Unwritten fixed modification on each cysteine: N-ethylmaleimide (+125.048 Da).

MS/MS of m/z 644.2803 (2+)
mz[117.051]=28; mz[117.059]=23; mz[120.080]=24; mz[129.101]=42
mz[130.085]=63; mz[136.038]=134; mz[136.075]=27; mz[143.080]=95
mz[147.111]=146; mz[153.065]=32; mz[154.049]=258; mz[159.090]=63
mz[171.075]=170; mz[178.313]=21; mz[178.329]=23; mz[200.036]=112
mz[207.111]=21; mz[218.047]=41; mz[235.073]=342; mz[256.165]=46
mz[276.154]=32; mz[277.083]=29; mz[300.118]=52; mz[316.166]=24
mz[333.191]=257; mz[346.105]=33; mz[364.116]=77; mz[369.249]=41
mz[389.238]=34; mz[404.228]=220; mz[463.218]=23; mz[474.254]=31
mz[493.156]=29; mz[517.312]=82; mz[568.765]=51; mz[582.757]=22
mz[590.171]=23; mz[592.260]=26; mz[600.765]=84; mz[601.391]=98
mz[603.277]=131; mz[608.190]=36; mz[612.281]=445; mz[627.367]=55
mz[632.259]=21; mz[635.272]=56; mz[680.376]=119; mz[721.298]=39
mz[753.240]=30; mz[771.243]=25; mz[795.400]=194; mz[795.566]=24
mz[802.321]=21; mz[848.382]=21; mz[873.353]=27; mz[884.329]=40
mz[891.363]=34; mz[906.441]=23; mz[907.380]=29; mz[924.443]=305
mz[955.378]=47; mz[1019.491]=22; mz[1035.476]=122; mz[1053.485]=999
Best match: SM(ox)EEDYLAWK (99%)
Matched intensity: 74%
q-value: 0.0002
Residues whose order the peaks leave open: none
Fragment annotation:
* 147.11 = y1
* 333.19 = y2
* 404.23 = y3
* 517.31 = y4
* 680.38 = y5
* 795.40 = y6
* 924.44 = y7
* 1053.49 = y8
* 600.77 = y9++
* 235.07 = b2
* 364.12 = b3
* 493.16 = b4
* 608.19 = b5
* 771.24 = b6
* 884.33 = b7
* 955.38 = b8
* 129.10 = y1-H2O
* 130.09 = y1-NH3
* 316.17 = y2-NH3
* 906.44 = y7-H2O
* 1035.48 = y8-H2O
* 568.77 = y9-CH4SO++
* 171.08 = b2-CH4SO
* 300.12 = b3-CH4SO
* 346.11 = b3-H2O
* 590.17 = b5-H2O
* 753.24 = b6-H2O
* 891.36 = b8-CH4SO
* 612.28 = precursor-CH4SO++
* 635.27 = precursor-H2O++
* 277.08 = int(M(ox)E)
* 463.22 = int(DYLA)
* 136.08 = immonium Y
* 159.09 = immonium W

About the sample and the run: Organisms in this study: Yarrowia lipolytica and Rhodotorula toruloides. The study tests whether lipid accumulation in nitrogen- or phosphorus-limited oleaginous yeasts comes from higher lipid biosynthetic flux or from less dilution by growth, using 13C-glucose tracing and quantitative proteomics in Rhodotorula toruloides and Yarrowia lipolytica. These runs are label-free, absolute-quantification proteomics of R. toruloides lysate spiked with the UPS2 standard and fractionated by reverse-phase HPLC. Sample details: strain: IFO0880; material: cells; method: label-free data-dependent acquisition, Orbitrap Fusion Lumos. The digestion used trypsin. Fragment ions were generated by HCD.